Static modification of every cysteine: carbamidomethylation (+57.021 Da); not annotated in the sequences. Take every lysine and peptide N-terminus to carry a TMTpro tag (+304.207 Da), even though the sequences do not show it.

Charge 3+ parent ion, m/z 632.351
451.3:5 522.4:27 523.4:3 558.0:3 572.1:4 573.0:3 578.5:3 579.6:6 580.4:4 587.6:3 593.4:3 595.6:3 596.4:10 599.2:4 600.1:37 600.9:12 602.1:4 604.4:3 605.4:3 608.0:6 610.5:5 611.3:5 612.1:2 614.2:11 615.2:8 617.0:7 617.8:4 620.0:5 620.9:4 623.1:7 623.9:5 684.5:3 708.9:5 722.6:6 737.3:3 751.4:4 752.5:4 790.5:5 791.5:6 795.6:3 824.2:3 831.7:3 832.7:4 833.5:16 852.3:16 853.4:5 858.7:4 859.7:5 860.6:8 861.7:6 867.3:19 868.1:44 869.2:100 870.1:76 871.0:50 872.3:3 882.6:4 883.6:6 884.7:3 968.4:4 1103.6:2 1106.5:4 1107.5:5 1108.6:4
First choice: SSEEDCKK
Reliability: 0.90
PTMs: only the fixed ones; Calculated mass: 1894.0288 Da; Protein match: Membrane protein MLC1 (MLC1, Q15049); Residues: 166-173; Protein's organism: Homo sapiens
Interpreted peaks:
y2 883.6
y3^2 522.4
b4 737.3
b5 852.3
b5 iso1 853.4
y2 iso1 884.7

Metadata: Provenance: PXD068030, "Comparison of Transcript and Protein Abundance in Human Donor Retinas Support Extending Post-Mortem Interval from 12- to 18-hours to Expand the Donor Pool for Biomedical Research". The material is from Homo sapiens. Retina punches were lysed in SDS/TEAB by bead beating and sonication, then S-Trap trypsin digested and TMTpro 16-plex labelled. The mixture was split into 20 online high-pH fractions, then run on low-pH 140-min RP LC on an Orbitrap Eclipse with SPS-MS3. Sample conditions: material: retina (macular punch inferior to fovea); mixed in multiplex: post-mortem interval 12 h and 18 h, 7 donors; fraction: high pH fraction 23% acetonitrile. For digestion, trypsin was used. Mass spectrometer: Orbitrap Eclipse. Fragmentation method: CID. Fragment tolerance: 0.5 m/z.